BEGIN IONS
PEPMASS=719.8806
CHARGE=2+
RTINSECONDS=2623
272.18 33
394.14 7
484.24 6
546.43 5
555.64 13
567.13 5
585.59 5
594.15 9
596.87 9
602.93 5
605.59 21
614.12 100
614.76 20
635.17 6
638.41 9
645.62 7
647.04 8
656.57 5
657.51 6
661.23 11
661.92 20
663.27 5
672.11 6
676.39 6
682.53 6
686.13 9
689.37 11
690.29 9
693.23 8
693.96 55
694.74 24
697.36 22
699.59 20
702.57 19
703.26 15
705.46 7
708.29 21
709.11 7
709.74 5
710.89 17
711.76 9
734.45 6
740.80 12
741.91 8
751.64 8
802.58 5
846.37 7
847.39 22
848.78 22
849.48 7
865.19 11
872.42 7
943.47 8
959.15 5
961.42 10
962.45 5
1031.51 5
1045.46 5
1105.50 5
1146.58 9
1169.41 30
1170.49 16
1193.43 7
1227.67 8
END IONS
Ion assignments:
ion	m/z
y3 +M(+15.99)EV	394.14
y8	872.42
y9 +A	943.47
y12^2 +PVS	614.12
b7	638.41
b9 +AH	846.37
b11 +AQ	1045.46
b12^2 +M(+15.99)	596.87
precursor-H2O^2	710.89
Call: VIPVSAAAHAQM(+15.99)EV
Reliability: 99%
Also possible: none
Modifications: oxidation on M12 | Formula: C62H103N17O20S | Monoisotopic mass: 1437.7286 Da | Precursor mass error: +12.5 ppm | Explained intensity: 21% | Precursor neutral mass: 1437.747 Da

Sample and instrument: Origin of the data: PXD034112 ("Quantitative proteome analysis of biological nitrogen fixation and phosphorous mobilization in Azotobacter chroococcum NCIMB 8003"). Recorded for this sample: organism: Azotobacter chroococcum; strain: NCIMB 8003; material: cells. For digestion, trypsin was used. Instrument and fragmentation method: Orbitrap Fusion, CID. Fragments were measured at unit resolution, so match them within 0.5 m/z.